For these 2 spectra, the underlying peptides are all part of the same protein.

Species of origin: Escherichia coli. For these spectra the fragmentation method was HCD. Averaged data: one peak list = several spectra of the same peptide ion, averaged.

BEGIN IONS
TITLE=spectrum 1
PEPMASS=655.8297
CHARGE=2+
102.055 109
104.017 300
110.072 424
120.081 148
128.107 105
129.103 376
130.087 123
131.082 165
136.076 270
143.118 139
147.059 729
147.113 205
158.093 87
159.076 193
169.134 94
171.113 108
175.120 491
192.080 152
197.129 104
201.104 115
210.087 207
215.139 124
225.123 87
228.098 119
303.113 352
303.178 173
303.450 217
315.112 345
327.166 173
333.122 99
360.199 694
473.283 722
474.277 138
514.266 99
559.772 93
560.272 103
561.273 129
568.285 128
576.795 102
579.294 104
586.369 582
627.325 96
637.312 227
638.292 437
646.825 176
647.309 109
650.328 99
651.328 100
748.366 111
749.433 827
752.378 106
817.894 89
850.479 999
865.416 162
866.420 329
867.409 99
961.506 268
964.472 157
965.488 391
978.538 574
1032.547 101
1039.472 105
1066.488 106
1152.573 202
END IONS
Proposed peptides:
1. GTC[Propionamide]QTYILGQR: very strong, 99%
Matched peaks: a2 (131.082), imm(Y) (136.076), LG-CO internal (143.118), y1-NH3 (158.093), b2 (159.076), LG internal (171.113), y1 (175.120), C[Propionamide]Q internal (303.113), y2 (303.178), b3-H2O (315.112), b3 (333.122), y3 (360.199), y4 (473.283), y9-NH3++ (568.285), y9++ (576.795), y5 (586.369), y10++ (627.325), precursor-H2O++ (646.825), precursor-NH3++ (647.309), y6 (749.433), y7 (850.479), y8-NH3 (961.506), y8 (978.538), y9 (1152.573)

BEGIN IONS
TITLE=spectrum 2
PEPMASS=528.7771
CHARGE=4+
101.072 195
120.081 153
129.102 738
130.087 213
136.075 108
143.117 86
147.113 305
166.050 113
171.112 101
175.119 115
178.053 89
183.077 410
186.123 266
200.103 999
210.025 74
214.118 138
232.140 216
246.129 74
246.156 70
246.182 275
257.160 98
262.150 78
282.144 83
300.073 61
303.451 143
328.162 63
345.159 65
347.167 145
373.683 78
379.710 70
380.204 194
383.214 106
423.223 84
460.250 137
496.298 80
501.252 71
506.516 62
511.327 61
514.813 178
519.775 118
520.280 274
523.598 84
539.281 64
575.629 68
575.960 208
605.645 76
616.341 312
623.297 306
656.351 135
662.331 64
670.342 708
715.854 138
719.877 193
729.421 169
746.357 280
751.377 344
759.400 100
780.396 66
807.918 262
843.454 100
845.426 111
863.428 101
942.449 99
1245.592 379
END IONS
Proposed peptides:
1. AQVAQIAGKPSSEVSMI[Dioxidation]HAR: very strong, 99%
Matched peaks: imm(Q) (101.072), y1 (175.119), b2-NH3 (183.077), b2 (200.103), y2 (246.156), AGK internal (257.160), b3-NH3 (282.144), y6++ (373.683), y3 (383.214), y7++ (423.223), y14+++ (501.252), y11++ (623.297), y13++ (715.854), y6 (746.357), y14++ (751.377), y15++ (807.918), y7 (845.426), y16-NH3++ (863.428), y11 (1245.592)

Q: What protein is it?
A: Osmotically-inducible putative lipoprotein OsmE (osmE, P0ADB1).

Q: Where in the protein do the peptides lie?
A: AQVAQIAGKPSSEVSMIHAR (46-65), GTCQTYILGQR (66-76).

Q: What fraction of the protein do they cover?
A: They cover 31 of 112 residues (28%).